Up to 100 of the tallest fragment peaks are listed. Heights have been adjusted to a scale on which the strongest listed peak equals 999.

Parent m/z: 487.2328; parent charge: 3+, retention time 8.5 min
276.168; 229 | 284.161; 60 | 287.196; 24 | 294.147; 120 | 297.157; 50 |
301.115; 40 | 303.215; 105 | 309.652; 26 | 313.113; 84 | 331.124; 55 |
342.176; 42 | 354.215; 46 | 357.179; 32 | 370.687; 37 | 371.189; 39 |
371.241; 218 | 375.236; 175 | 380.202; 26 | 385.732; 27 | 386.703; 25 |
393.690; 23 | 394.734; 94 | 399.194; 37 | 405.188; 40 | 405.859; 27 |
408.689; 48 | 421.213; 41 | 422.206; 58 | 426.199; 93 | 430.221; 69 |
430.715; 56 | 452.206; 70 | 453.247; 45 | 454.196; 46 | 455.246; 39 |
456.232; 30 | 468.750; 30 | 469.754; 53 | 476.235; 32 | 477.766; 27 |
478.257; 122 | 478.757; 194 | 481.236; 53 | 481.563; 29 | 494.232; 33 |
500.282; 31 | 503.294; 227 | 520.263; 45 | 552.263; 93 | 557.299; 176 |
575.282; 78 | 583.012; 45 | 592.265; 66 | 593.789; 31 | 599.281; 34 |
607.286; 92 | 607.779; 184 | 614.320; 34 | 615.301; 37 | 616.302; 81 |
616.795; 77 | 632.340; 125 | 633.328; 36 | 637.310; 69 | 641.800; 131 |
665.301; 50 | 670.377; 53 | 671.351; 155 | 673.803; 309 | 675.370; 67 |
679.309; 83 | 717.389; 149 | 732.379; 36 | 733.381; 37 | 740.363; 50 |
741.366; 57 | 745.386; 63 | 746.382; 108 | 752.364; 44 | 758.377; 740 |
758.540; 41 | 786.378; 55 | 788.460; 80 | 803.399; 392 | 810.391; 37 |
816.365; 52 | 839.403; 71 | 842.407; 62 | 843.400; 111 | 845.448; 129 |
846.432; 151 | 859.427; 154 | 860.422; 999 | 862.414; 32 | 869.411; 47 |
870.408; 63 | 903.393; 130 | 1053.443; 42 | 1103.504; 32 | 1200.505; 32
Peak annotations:
y(2) +M(+15.99)K: 294.147
y(4) +AE: 494.232
y(6) +AN: 679.309
y(7) +H: 816.365
y(7)++: 408.689
y(8) +S: 903.393
y(8)++: 452.206
y(10) +SI: 1103.504
y(10)++: 552.263
y(11)++ +Q: 616.302
y(12)++ +D: 673.803
b(3) +IDQ: 357.179
b(5) +SI: 557.299
y(8)-CH4SO: 839.403
y(10)-CH4SO++: 520.263
y(11)-H2O++: 607.286
y(11)-NH3++: 607.779
y(12)-NH3++: 665.301
b(4)-H2O: 426.199
prec-H2O+++: 481.236
prec-NH3+++: 481.563
Ranked matches: {"IDQSISHANAEM(+15.99)K": "99%"}
Mods: oxidation on M12
Formula: C59H98N18O23S
Mass error: -0.5 ppm
Matched intensity: 20%
Backbone bonds with an ion: 8 of 12
Measured neutral mass: 1458.677 Da
Residues whose order the peaks leave open: S4-I5, A8-N9, A10-E11, M12-K13
Probable second peptide in the scan: LTSNGEPVR [z=2] - y(3) 371.241, y(4) 500.282, y(6) 671.351, y(7) 758.377, y(8) 859.427

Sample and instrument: Digestion enzyme: trypsin. The spectra come from Orbitrap Exploris 480, and fragmentation was by HCD.